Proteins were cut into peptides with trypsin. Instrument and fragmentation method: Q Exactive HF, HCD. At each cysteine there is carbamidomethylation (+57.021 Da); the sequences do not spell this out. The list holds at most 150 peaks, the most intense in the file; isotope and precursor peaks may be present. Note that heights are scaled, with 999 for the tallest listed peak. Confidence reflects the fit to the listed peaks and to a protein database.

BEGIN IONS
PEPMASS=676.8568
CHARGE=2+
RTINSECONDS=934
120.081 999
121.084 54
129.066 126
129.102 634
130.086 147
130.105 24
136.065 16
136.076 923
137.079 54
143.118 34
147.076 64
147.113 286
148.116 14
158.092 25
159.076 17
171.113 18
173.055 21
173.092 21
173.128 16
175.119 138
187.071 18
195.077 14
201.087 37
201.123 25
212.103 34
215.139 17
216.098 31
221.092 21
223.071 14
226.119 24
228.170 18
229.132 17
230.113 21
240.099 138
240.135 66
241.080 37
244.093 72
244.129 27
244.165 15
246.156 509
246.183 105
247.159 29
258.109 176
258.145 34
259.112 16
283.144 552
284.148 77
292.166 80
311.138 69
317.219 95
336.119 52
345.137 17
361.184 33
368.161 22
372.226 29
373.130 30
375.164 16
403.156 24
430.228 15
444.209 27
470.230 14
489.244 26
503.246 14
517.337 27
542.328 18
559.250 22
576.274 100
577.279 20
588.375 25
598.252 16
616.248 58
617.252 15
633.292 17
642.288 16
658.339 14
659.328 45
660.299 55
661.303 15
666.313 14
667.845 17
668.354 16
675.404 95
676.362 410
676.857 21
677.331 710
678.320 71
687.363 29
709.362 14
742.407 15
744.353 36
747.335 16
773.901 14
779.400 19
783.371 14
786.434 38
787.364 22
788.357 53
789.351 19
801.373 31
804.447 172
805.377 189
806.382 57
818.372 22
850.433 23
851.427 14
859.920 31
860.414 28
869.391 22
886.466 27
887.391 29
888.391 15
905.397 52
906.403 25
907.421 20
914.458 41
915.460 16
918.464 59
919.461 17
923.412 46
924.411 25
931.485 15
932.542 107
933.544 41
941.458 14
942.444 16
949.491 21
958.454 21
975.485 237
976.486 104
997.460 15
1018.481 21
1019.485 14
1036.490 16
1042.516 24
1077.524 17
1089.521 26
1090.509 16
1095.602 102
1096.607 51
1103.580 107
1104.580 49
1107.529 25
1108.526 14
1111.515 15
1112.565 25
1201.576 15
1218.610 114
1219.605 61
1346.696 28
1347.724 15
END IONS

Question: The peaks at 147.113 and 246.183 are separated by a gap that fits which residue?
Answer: It works out to 99.070, which fits valine (V) (residue mass 99.068).

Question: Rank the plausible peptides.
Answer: EQYKESASIAVK
Confidence: 0.99
Competing matches: none in contention

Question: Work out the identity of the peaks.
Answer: 129.102 y1-H2O | 130.086 y1-NH3 | 130.105 y1-H2O iso1 | 136.076 imm. Y | 137.079 imm. Y iso1 | 147.113 y1 | 148.116 y1 iso1 | 228.170 y2-H2O | 230.113 a2 | 240.099 b2-H2O | 241.080 b2-NH3 | 246.183 y2 | 258.109 b2 | 259.112 b2 iso1 | 317.219 y3 | 403.156 b3-H2O | 517.337 y5 | 588.375 y6 | 660.299 b5-H2O | 661.303 b5-H2O iso1 | 667.845 p-H2O++ | 676.857 p++ | 747.335 b6-H2O | 786.434 y8-H2O | 804.447 y8 | 818.372 b7-H2O | 905.397 b8-H2O | 906.403 b8-H2O iso1 | 923.412 b8 | 924.411 b8 iso1 | 932.542 y9 | 933.544 y9 iso1 | 1018.481 b9-H2O | 1019.485 b9-H2O iso1 | 1036.490 b9 | 1089.521 b10-H2O | 1090.509 b10-NH3 | 1095.602 y10 | 1096.607 y10 iso1 | 1107.529 b10 | 1108.526 b10 iso1